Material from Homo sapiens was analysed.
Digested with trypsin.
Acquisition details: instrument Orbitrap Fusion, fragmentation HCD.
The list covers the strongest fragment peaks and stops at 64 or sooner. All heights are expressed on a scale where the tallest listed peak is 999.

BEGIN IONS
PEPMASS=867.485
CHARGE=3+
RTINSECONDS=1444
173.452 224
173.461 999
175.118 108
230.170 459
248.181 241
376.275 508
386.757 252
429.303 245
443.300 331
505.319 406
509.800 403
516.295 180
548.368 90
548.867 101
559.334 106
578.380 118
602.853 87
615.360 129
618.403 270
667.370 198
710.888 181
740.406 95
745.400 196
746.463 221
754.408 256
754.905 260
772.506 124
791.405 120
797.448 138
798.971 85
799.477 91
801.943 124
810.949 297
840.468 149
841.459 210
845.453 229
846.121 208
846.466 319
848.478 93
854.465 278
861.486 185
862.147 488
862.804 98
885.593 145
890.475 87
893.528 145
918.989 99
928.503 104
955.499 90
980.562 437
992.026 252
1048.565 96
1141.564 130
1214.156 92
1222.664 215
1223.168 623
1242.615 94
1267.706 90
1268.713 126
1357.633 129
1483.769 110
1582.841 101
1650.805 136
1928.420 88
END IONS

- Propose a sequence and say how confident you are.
  [TMT6plex]-STQK[TMT6plex]DVSQ[Deamidated]SSISFQIEK[TMT6plex]
Estimated probability: 99%

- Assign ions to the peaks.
  whole tag (230.170), y1 (376.275), y2 (505.319), b5²⁺ (509.800), b6²⁺ (559.334), b7²⁺ (602.853), y3 (618.403), b8²⁺ (667.370), b9²⁺ (710.888), b10-H2O²⁺ (745.400), y4 (746.463), b10²⁺ (754.408), b10²⁺ iso1 (754.905), b11-H2O²⁺ (801.943), b11²⁺ (810.949), b12-H2O²⁺ (845.453), b12²⁺ (854.465), prec-H2O³⁺ (861.486), y5 (893.528), b13-H2O²⁺ (918.989), y6 (980.562), b14²⁺ (992.026), b15²⁺ (1048.565), y9 (1267.706), y9 iso1 (1268.713), y11 (1483.769), y12 (1582.841)